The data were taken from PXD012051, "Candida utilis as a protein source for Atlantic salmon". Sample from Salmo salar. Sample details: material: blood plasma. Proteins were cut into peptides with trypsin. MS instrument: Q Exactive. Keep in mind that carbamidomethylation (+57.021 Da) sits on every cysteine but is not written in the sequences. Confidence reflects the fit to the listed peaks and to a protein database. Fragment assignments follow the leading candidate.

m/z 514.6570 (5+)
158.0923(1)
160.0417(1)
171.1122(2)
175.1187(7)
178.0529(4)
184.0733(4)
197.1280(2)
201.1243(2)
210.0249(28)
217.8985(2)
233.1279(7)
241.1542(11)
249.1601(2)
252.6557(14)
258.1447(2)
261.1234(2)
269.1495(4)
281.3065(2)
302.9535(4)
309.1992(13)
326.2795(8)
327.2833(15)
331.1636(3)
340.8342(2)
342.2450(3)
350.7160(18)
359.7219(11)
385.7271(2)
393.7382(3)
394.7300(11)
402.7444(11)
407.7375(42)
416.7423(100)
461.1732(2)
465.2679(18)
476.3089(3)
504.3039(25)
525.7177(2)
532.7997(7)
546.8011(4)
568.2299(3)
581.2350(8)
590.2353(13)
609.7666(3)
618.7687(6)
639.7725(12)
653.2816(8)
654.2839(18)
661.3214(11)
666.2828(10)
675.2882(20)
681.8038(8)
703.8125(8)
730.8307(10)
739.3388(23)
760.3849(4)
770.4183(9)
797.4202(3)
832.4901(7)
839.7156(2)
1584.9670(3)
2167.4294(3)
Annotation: 618.7687 (y11²⁺); 654.2839 (y12²⁺ +A); 703.8125 (y13²⁺ +V); 739.3388 (y14²⁺ +A); 504.3039 (b4); 252.6557 (b4²⁺); 309.1992 (b5²⁺ +L); 359.7219 (b6²⁺ +T); 832.4901 (b7 +N); 416.7423 (b7²⁺); 465.2679 (b8²⁺ +P); 546.8011 (b9²⁺ +Y); 666.2828 (y6-NH3); 609.7666 (y11-H2O²⁺); 730.8307 (y14-NH3²⁺); 175.1187 (b3-H2O²⁺); 350.7160 (b6-H2O²⁺); 407.7375 (b7-H2O²⁺); 476.3089 (a4); 171.1122 (internal AV); 233.1279 (internal PY-CO); 261.1234 (internal PY)
ID: RLPHLTNPYAVAMTSYALANAEK and a calcium ion in place of two protons (+37.947 Da), position not fixed by the fragments (possible, 40%) / anything else (possible, 60%)